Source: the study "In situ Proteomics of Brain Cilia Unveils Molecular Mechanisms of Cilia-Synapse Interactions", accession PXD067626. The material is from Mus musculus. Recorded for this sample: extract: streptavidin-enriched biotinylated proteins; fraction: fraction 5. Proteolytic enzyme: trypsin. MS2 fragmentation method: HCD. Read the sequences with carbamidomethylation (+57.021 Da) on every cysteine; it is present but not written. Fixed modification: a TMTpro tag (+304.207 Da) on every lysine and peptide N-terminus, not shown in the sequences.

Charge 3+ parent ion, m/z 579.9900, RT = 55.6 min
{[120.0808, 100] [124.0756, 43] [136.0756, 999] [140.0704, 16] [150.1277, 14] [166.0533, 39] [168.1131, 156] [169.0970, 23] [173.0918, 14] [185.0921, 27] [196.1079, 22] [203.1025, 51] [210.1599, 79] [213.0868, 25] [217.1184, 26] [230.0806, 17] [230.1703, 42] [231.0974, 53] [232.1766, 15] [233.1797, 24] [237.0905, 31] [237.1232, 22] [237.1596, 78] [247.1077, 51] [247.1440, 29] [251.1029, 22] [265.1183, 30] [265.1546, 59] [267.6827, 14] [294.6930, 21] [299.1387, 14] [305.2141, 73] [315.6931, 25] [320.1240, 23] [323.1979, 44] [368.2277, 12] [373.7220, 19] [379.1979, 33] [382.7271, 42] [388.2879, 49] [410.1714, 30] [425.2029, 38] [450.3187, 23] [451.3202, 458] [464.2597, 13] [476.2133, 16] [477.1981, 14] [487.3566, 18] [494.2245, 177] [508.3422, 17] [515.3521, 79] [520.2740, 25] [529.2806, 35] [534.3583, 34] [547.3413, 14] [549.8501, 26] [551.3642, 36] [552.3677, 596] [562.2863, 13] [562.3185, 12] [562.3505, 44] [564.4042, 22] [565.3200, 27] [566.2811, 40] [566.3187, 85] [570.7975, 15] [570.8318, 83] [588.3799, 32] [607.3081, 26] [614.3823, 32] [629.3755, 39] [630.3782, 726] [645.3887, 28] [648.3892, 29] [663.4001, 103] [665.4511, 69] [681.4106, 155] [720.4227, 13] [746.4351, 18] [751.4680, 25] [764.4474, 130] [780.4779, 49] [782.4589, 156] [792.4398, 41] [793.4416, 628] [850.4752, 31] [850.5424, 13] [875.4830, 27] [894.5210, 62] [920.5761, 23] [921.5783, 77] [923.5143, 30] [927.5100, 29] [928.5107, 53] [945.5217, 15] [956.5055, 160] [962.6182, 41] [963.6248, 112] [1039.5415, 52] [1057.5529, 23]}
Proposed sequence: PIDYYTETK
Assignment confidence: 99%
Mods: only the fixed ones
Precursor error: -0.0 ppm
Cleavages seen: 7 of 8
Organism: Mus musculus
Peak annotations: 451.3202 y1, 552.3677 y2, 681.4106 y3, 782.4589 y4, 945.5217 y5, 515.3521 b2, 630.3782 b3, 793.4416 b4, 956.5055 b5, 1057.5529 b6, 534.3583 y2-H2O, 267.6827 y2-H2O 2+, 663.4001 y3-H2O, 764.4474 y4-H2O, 382.7271 y4-H2O 2+, 927.5100 y5-H2O, 464.2597 y5-H2O 2+, 1039.5415 b6-H2O, 487.3566 a2, 928.5107 a5, 203.1025 int. TE-CO, 213.0868 int. TE-H2O, 231.0974 int. TE, 237.1232 int. YT-CO, 247.1077 int. YT-H2O, 265.1183 int. YT, 136.0756 imm Y, 305.2141 intact tag